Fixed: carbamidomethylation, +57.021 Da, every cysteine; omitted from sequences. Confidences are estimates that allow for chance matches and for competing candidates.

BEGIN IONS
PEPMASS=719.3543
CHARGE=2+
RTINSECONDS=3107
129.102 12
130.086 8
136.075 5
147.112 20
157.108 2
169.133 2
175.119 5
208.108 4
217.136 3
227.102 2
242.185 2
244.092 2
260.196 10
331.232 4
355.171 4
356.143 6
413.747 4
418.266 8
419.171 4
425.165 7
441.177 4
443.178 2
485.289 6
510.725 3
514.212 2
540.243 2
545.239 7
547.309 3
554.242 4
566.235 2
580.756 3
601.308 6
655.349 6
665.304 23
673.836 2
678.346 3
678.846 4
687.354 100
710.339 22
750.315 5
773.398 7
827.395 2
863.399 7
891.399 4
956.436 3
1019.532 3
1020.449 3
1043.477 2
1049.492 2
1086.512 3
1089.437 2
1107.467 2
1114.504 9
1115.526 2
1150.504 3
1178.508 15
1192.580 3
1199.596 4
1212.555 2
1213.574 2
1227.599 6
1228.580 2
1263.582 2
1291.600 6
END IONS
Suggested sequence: RM[Oxidation]DFVPEESAIK (high, 99%)
Molecular formula: C62H100N16O21S
Theoretical neutral mass: 1436.6970 Da
Bond coverage: 8 of 11
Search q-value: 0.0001
Protein: 40S ribosomal protein S17 (AXG93_700s1060, A0A176WPF4)
Protein positions: 81-92
Organism: Marchantia polymorpha
What each peak is: 687.354 precursor-CH4SO^2; 665.304 b_5; 710.339 precursor-H2O^2; 147.112 y_1; 1178.508 b_10; 129.102 y_1-H2O; 260.196 y_2; 1114.504 b_10-CH4SO; 130.086 y_1-NH3; 418.266 y_4; 863.399 a_7; 773.398 y_7; 545.239 b_9-H2O^2; 601.308 b_5-CH4SO; 1227.599 b_11-CH4SO; 1291.600 b_11; 356.143 PEE internal; 419.171 b_3; 891.399 b_7; 355.171 b_3-CH4SO; 331.232 y_3; 554.242 b_9^2; 1019.532 y_9; 1020.449 b_8; 510.725 b_8^2; 956.436 b_8-CH4SO; 547.309 y_5; 580.756 b_10-H2O^2; 514.212 PEESA internal; 443.178 PEES internal; 1263.582 y_11-H2O; 1043.477 b_9-CH4SO; 1107.467 b_9; 566.235 b_4; 242.185 y_2-H2O

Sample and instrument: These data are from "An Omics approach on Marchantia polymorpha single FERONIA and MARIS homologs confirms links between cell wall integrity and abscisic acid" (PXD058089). The specimen is from Marchantia polymorpha. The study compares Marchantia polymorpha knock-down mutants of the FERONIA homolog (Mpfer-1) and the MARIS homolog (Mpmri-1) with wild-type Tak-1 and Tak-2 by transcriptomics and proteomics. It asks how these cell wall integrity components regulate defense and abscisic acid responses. Recorded for this sample: run type: fraction series; material: thallus with rhizoids; pooled conditions: Tak-1, Tak-2, Mpfer-1, Mpmri-1; extract: strong cation exchange fractionation; fraction: SCX fraction 7. Cleaved with trypsin. Instrument: Q Exactive Plus, HCD.